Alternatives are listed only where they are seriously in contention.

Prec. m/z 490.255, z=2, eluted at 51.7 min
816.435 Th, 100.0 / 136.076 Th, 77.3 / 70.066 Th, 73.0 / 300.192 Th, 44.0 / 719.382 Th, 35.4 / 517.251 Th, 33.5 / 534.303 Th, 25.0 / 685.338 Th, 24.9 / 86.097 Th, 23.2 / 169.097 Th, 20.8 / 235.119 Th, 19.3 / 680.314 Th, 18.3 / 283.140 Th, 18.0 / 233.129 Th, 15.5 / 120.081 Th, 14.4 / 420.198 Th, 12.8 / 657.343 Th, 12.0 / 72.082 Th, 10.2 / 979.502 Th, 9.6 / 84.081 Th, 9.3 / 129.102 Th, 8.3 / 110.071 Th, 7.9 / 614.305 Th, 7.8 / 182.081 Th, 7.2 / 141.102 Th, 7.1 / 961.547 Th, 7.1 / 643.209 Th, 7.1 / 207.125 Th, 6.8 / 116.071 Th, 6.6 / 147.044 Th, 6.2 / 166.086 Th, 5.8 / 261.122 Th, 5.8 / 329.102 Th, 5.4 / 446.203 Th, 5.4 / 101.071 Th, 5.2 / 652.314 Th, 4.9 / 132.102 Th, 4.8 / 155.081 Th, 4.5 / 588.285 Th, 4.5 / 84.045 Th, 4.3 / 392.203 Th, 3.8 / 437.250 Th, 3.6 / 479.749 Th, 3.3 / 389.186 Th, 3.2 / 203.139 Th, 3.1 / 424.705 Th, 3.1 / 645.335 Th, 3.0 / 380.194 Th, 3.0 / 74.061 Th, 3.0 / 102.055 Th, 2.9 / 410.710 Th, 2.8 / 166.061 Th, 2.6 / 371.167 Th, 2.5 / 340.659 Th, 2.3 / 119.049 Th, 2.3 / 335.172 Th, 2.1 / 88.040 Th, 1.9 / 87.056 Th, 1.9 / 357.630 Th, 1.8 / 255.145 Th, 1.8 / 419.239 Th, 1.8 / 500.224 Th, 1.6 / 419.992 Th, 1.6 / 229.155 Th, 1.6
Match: YPGQPHPAL (prob. 0.99)
Modified residues: none | Molecular formula: C46H66N12O12 | Monoisotopic mass: 978.4923 Da | Matched intensity: 79% | Backbone bonds with an ion: 7 of 8 | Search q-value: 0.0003 | Taxon: Homo sapiens | Observed mass: 978.495 Da | Order taken from the database: G3-Q4
Peak assignments: 70.066 is imm. P | 84.045 is imm. Q-NH3 | 86.097 is imm. L/I | 101.071 is imm. Q | 110.071 is imm. H | 132.102 is y1 | 136.076 is imm. Y | 141.102 is internal PA-CO | 155.081 is internal PG | 169.097 is internal PA | 203.139 is y2 | 207.125 is internal PH-CO | 233.129 is a2 | 235.119 is internal PH | 261.122 is b2 | 283.140 is internal PGQ | 300.192 is y3 | 340.659 is b6++ | 380.194 is internal PGQP | 389.186 is b7++ | 419.239 is y4-H2O | 420.198 is internal GQPH | 424.705 is b8++ | 437.250 is y4 | 446.203 is b4 | 517.251 is internal PGQPH | 534.303 is y5 | 614.305 is internal PGQPHP | 645.335 is y6-NH3 | 652.314 is a6 | 680.314 is b6 | 719.382 is y7 | 816.435 is y8 | 979.502 is prec

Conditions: Organism: Homo sapiens. Protease digestion: not performed. Acquired on orbitrap.